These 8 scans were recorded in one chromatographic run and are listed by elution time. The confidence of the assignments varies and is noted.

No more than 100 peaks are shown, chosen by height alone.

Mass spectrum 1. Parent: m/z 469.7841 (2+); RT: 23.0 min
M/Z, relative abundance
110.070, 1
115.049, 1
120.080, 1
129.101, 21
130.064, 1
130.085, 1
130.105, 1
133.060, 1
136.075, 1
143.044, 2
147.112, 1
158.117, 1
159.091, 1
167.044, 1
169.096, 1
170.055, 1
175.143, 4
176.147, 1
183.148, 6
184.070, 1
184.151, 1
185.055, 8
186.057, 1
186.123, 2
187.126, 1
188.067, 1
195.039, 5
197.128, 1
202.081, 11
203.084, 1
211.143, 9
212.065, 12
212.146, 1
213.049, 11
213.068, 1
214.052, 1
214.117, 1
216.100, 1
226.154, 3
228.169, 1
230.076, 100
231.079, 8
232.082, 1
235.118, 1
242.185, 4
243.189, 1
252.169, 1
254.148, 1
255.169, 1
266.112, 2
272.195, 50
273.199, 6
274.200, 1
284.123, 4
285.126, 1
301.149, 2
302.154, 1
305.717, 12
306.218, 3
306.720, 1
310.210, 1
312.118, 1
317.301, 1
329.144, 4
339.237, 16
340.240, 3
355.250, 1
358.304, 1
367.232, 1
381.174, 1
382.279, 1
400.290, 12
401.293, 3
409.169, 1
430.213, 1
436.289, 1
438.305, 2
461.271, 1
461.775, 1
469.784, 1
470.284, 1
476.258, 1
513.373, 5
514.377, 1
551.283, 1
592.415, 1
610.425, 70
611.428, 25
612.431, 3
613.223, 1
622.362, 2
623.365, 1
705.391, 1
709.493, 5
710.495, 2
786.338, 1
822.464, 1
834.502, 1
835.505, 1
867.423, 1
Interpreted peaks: no assignments
Ranked matches: not identified

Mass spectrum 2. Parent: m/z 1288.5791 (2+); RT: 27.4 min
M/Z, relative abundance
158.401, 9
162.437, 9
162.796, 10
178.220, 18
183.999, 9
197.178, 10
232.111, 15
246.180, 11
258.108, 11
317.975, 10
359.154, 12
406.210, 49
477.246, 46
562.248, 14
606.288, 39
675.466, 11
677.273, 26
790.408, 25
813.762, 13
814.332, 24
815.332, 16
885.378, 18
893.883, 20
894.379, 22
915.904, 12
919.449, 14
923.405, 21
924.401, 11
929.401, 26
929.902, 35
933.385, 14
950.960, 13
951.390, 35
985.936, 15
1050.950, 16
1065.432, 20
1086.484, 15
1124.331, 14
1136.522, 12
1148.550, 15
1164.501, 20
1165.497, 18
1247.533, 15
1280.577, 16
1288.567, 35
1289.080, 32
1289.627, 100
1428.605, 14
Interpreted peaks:
mz,ion
246.180,y_2 +VK
406.210,y_3 +C(cam)
477.246,y_4 +A
606.288,y_5 +E
790.408,y_7 +AI
919.449,y_8 +E
1148.550,y_10 +TQ
562.248,b_4
677.273,b_5 +D
814.332,b_6 +H
951.390,b_7 +H
1065.432,b_8 +N
1164.501,b_9 +V
1428.605,b_11 +TY
893.883,b_14(2+) +TQE
929.401,b_15(2+) +A
985.936,b_16(2+) +I
933.385,b_7-18
1247.533,b_10-18
258.108,internal-QE
359.154,internal-TQE
815.332,b_6 M+1
894.379,b_14(2+) M+1
929.902,b_15(2+) M+1
1165.497,b_9 M+1
Ranked matches:
- (+26)-DKYEDHHNVTYTQEAIEAC(cam)VK (prob. 65%)

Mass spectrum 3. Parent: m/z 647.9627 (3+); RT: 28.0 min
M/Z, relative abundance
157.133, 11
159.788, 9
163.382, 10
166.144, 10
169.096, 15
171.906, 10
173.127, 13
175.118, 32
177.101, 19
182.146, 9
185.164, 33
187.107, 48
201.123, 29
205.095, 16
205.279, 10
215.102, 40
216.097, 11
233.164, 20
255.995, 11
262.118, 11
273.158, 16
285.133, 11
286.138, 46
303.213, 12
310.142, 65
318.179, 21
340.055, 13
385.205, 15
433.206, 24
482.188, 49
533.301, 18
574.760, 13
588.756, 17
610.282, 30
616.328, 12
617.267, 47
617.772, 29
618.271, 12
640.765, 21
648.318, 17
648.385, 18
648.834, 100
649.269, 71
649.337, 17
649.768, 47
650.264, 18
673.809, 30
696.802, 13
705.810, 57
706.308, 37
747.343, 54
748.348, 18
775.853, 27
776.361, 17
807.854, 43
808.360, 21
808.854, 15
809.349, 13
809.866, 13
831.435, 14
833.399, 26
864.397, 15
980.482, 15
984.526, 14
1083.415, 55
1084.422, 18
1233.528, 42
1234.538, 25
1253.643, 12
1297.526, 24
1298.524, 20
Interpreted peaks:
mz,ion
310.142,y_2 +M(diox)K
482.188,y_4 +GD
610.282,y_5 +K
747.343,y_6 +H
1297.526,y_11
705.810,y_12(2+) +I
807.854,y_14(2+) +GF
864.397,y_15(2+) +L
215.102,b_2 +VD
385.205,b_4 +LG
1233.528,y_11-64
673.809,y_12-64(2+)
696.802,y_12-18(2+)
775.853,y_14-64(2+)
187.107,a_2
286.138,internal-DLG
318.179,internal-LGF
433.206,internal-DLGF
706.308,y_12(2+) M+1
748.348,y_6 M+1
776.361,y_14-64(2+) M+1
808.360,y_14(2+) M+1
808.854,y_14(2+) M+2
809.349,y_14(2+) M+3
1234.538,y_11-64 M+1
1298.524,y_11 M+1
Ranked matches:
- VDLGFIGSC(cam)M(ox)VHKGDM(diox)K (prob. 90%)
Modified residues: carbamidomethylation on C9, oxidation on M10 and dioxidation on M16; Error: -6.8 ppm; Protein: Aconitase (Fjoh_1951, A5FII7); Residues the ladder does not order: V1-D2, G7-V11, G14-D15, M16-K17

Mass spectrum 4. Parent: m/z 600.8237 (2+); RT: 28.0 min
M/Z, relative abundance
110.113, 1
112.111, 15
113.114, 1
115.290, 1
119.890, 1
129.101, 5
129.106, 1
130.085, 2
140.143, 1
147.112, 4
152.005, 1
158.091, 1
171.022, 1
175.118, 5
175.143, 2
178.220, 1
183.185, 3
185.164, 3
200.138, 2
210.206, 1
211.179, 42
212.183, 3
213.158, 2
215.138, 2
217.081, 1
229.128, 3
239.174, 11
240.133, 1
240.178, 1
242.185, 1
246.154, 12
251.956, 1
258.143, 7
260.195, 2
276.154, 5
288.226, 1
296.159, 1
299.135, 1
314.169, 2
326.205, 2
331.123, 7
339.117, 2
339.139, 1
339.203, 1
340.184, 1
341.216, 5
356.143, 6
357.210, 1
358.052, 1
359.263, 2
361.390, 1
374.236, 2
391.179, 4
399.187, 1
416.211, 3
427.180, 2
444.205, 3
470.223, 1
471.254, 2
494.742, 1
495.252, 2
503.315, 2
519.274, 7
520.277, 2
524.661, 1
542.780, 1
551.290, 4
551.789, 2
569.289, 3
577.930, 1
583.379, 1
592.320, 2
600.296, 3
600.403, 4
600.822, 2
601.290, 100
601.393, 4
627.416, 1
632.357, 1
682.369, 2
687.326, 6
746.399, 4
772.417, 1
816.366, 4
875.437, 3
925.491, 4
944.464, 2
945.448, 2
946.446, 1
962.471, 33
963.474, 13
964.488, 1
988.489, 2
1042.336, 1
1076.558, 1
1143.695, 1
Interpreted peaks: no assignments
Ranked matches: unassigned

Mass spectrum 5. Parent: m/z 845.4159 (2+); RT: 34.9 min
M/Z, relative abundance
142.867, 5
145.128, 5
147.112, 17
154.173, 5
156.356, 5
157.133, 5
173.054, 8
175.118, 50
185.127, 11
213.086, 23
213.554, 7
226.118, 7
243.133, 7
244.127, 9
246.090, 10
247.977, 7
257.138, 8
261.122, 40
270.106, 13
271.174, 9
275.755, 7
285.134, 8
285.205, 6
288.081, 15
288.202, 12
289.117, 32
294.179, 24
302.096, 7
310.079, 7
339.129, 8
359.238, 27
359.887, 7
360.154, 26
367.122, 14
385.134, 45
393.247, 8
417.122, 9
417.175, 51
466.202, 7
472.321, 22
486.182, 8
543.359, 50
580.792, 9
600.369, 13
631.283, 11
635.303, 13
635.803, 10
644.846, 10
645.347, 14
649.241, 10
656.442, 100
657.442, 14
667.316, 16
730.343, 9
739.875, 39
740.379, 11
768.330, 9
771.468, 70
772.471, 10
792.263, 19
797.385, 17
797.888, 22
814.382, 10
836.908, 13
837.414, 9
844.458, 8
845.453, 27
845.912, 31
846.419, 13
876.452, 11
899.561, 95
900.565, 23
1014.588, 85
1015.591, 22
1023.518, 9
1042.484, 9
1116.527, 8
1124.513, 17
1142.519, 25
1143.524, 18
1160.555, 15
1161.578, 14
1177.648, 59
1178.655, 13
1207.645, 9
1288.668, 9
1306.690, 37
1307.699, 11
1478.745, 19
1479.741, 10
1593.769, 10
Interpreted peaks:
mz,ion
147.112,y_1 +K
294.179,y_2 +F
393.247,y_3 +V
876.452,y_8
1023.518,y_9 +F
580.792,y_10(2+) +H
289.117,b_2 +(+26)-DF
360.154,b_3 +A
417.175,b_4 +G
667.316,b_6 +IH
814.382,b_7 +F
1142.519,b_11-18
261.122,a_2
836.908,p-17(2+)
837.414,p-17(2+) M+1
1143.524,b_11-18 M+1
Ranked matches:
- (+26)-DFAGIHFTGSTHVFK (prob. 60%)

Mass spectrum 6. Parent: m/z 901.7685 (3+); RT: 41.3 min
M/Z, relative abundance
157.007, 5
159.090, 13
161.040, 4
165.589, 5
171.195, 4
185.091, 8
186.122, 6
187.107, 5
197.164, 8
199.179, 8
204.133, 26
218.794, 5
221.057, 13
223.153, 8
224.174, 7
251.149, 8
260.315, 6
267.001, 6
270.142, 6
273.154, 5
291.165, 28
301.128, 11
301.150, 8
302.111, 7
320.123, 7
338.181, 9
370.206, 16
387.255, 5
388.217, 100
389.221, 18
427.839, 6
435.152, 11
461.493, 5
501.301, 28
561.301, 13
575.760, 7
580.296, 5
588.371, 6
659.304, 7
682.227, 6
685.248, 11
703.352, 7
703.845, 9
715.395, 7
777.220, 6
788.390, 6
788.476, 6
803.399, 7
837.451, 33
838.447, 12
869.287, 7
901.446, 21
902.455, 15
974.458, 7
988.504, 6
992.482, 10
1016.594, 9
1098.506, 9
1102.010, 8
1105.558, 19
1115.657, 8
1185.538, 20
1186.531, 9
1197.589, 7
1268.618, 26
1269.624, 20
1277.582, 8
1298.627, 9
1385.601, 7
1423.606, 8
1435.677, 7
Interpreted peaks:
mz,ion
204.133,y_2 +GK
291.165,y_3 +S
388.217,y_4 +P
501.301,y_5 +L
251.149,y_5(2+)
715.395,y_7 +VD
1098.506,y_10 +YGM(diox)
1185.538,y_11 +S
1298.627,y_12 +L
1435.677,y_13 +H
561.301,b_5
992.482,b_9
1105.558,b_10 +L
1268.618,b_11 +Y
703.352,b_12(2+) +H
803.399,b_14(2+) +LS
1102.010,b_19(2+)
186.122,y_2-18
187.107,y_2-17
273.154,y_3-18
370.206,y_4-18
224.174,b_2-18
974.458,b_9-18
185.091,internal-PS
221.057,internal-GM(diox)
301.128,internal-YH
302.111,internal-DW
320.123,internal-GFD
338.181,internal-HLS
435.152,internal-GM(diox)VD
159.090,imm W
389.221,y_4 M+1
1186.531,y_11 M+1
1269.624,b_11 M+1
Ranked matches:
- KLGFDWASSLYHLSYGM(diox)VDLPSGK (prob. 90%)
Modified residues: dioxidation on M17; Error: -7.9 ppm; Protein: Arginine--tRNA ligase (argS, A5FND6); Residues the ladder does not order: K1-D5, W6-S9, Y15-M17, V18-D19, G23-K24

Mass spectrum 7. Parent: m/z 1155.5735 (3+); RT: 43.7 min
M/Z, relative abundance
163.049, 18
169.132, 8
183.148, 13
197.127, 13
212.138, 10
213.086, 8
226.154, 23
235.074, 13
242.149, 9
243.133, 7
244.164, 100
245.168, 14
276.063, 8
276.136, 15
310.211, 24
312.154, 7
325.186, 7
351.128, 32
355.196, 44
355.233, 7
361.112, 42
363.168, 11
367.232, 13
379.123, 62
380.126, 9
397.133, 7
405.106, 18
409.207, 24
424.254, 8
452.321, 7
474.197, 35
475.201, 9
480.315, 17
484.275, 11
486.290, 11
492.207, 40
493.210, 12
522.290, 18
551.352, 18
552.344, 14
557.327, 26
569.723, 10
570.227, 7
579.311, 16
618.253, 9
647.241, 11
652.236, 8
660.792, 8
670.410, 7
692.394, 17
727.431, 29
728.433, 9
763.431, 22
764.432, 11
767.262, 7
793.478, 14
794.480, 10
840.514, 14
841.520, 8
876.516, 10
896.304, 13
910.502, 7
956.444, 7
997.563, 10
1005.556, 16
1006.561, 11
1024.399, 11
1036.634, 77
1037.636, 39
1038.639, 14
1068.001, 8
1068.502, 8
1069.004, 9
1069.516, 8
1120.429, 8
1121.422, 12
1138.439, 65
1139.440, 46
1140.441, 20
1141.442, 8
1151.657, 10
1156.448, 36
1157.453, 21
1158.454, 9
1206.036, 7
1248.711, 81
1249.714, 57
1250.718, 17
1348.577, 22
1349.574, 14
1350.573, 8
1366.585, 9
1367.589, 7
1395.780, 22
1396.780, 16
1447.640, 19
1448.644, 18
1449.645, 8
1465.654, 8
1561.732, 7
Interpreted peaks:
mz,ion
244.164,y_2 +PK
486.290,y_4 +IE
557.327,y_5 +A
670.410,y_6 +I
727.431,y_7 +G
840.514,y_8 +I
1036.634,y_10 +PV
1151.657,y_11 +D
1248.711,y_12 +P
1395.780,y_13 +F
397.133,b_4
1366.585,b_12
1465.654,b_13 +V
226.154,y_2-18
355.196,y_3-18
379.123,b_4-18
492.207,b_5-18
652.236,b_6-18
767.262,b_7-18
896.304,b_8-18
1024.399,b_9-18
1138.439,b_10-18
569.723,b_10-18(2+)
618.253,b_11-18(2+)
1348.577,b_12-18
1447.640,b_13-18
1206.036,b_21-18(2+)
169.132,internal-PV-28
197.127,internal-PV
213.086,internal-PD
235.074,internal-SM(ox)
242.149,internal-GIA
243.133,internal-LE
276.063,internal-C(cam)D
276.136,internal-M(ox)K
310.211,internal-PIV
312.154,internal-DPV
325.186,internal-NPI
355.233,internal-IGIA
363.168,internal-SM(ox)K
367.232,internal-PVIG
405.106,internal-C(cam)DE
409.207,internal-PDPV
424.254,internal-NPIV
480.315,internal-PVIGI
522.290,internal-PDPVI
551.352,internal-PVIGIA
579.311,internal-PDPVIG
245.168,y_2 M+1
380.126,b_4-18 M+1
493.210,b_5-18 M+1
570.227,b_10-18(2+) M+1
728.433,y_7 M+1
841.520,y_8 M+1
1037.636,y_10 M+1
1038.639,y_10 M+2
1139.440,b_10-18 M+1
1140.441,b_10-18 M+2
1141.442,b_10-18 M+3
1249.714,y_12 M+1
1250.718,y_12 M+2
1349.574,b_12-18 M+1
1350.573,b_12-18 M+2
1367.589,b_12 M+1
1396.780,y_13 M+1
1448.644,b_13-18 M+1
1449.645,b_13-18 M+2
Ranked matches:
- TGDTLC(cam)DEKNPIVLESM(ox)KFPDPVIGIAIEPK with a sodium ion in place of a proton (+21.982 Da); the site is not settled (prob. 40%)

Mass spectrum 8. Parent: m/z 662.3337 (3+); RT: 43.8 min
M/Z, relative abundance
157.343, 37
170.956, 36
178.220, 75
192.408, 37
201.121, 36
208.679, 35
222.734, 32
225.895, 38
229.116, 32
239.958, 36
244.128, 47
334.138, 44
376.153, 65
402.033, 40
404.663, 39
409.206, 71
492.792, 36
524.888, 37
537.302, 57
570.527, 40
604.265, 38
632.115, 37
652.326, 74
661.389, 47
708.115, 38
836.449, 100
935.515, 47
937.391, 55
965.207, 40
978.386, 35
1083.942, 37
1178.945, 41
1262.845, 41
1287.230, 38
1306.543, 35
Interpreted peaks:
mz,ion
409.206,y_3 +FDK
537.302,y_4 +K
652.326,y_5 +N(deam)
836.449,y_7 +AL
935.515,y_8 +V
229.116,b_2 +ID
376.153,b_3 +M(ox)
604.265,b_5 +LD
937.391,b_8 +FAD
244.128,y_2-18
201.121,a_2
334.138,internal-DFA
Ranked matches:
- IDM(ox)LDFADLVALN(deam)KFDK (prob. 80%)

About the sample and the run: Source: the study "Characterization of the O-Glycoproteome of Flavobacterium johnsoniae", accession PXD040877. The biological source of the sample is Flavobacterium johnsoniae UW101. The study characterises the O-glycoproteome of the gliding Bacteroidota bacterium Flavobacterium johnsoniae, identifying glycosylation sites and the major glycan structure. Cells were fractionated into membrane (cell envelope), soluble and culture fluid fractions. Each fraction was separated by SDS-PAGE into 12 bands and analysed. Sample conditions: strain: UW101; material: soluble fraction; extract: SDS-PAGE gel bands, trypsin digest. The protease used was trypsin. Acquisition instrument: Orbitrap Fusion Lumos.